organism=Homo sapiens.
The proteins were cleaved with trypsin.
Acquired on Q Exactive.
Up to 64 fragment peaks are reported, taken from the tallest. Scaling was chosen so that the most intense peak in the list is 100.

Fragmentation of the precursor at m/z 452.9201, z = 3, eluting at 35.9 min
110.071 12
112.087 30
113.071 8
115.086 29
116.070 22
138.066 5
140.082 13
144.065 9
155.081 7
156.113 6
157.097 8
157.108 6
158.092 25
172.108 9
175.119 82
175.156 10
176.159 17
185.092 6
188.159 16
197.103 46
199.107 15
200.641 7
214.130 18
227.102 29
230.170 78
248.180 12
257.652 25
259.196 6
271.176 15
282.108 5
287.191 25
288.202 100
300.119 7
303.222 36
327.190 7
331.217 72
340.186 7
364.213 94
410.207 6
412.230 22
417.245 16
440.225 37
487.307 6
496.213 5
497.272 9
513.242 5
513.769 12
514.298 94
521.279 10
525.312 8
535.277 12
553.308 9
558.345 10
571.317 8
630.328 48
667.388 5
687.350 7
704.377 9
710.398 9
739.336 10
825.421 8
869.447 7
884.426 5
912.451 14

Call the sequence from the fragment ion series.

Given a precursor m/z of 452.9201 and a charge of 3+, the neutral mass equals 1355.738 Da.

y series read C-terminus first; origin at water plus a proton (19.018):
y1 175.119: +156.101 = R
y2 288.202: +113.083 = L/I
y3 417.245: +129.043 = E
y4 514.298: +97.053 = P
The gap from the last y ion to the whole peptide (MH+) is 842.45, which corresponds to an open gap

b ladder, read from the N-terminal end, beginning with a proton (1.007):
b1 331.217: +330.210 = T with the terminal +229.16
b(n) 630.328: +299.111 = an open gap
b(n) 687.350: +57.022 = G

Joining the ladders at b 687.350 and y 514.298: 156.11 = R

What the steps support is (+229.16)-T<299.111>GRPELR; they leave the rest open. L stands for leucine or isoleucine, which have the same mass.

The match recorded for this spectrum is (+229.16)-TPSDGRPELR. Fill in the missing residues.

The gap of 299.111 is PSD, calculated 299.112.
The whole peptide comes to 1355.736 Da, against 1355.738 measured.

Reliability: 99%
Identified fragments: 288.202 -> y2, 364.213 -> y6++, 514.298 -> y4, 175.119 -> y1, 230.170 -> cleaved tag, 331.217 -> b1, 630.328 -> b4, 440.225 -> internal GRPE, 303.222 -> a1, 112.087 -> R-NH3 immonium, 227.102 -> internal PE, 158.092 -> y1-NH3, 257.652 -> y4++, 214.130 -> internal GR, 417.245 -> y3, 199.107 -> internal PE-CO, 271.176 -> y2-NH3, 912.451 -> y8-NH3, 513.769 -> y9++, 535.277 -> b8++, 710.398 -> y6-NH3, 497.272 -> y4-NH3, 825.421 -> y7-NH3, 157.097 -> internal PS-CO, 687.350 -> b5, 340.186 -> internal PEL, 300.119 -> internal PSD, 327.190 -> y5-NH3++, 487.307 -> a3, 185.092 -> internal PS, 157.108 -> y1-H2O, 513.242 -> internal PSDGR, 282.108 -> internal PSD-H2O